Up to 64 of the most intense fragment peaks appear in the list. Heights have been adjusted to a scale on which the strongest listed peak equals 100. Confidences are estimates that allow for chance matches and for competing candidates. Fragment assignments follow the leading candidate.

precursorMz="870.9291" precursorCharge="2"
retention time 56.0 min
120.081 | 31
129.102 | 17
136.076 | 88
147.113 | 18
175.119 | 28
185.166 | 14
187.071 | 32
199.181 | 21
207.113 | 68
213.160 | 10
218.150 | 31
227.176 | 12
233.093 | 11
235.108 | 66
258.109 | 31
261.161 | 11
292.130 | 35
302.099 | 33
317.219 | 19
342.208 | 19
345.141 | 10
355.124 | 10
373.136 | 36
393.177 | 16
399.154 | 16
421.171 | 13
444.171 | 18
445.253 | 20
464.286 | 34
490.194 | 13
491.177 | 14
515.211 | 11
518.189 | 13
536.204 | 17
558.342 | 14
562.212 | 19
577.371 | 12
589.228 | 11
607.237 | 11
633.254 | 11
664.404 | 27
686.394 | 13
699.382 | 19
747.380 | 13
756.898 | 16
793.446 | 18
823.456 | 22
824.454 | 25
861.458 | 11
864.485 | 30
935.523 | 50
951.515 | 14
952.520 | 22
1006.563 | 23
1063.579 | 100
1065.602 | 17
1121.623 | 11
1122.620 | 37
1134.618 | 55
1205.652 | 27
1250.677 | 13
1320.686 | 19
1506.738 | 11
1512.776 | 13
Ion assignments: 1063.579 y11, 136.076 Y immonium, 207.113 a2, 235.108 b2, 1134.618 y12, 935.523 y9, 373.136 int AGED, 292.130 b3, 464.286 y4, 302.099 int GED, 187.071 int GE, 258.109 int AGE, 120.081 F immonium, 218.150 y2, 864.485 y8, 664.404 y6, 1205.652 y13, 1006.563 y10, 317.219 y3, 1320.686 y14, 147.113 y1, 793.446 y7, 129.102 y1-18, 536.204 b5, 393.177 a4, 518.189 b5-18, 421.171 b4, 577.371 y5, 261.161 int LF, 1506.738 y16, 607.237 b6, 589.228 b6-18
Possible peptides:
* YAGEDAAGAAAESLFVAK (99%)
Modifications: none | Chemical formula: C77H117N19O27 | Error: +4.0 ppm | Intensity explained: 66% | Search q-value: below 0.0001

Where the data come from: The peptides result from digestion with trypsin. Which fragmentation method? HCD.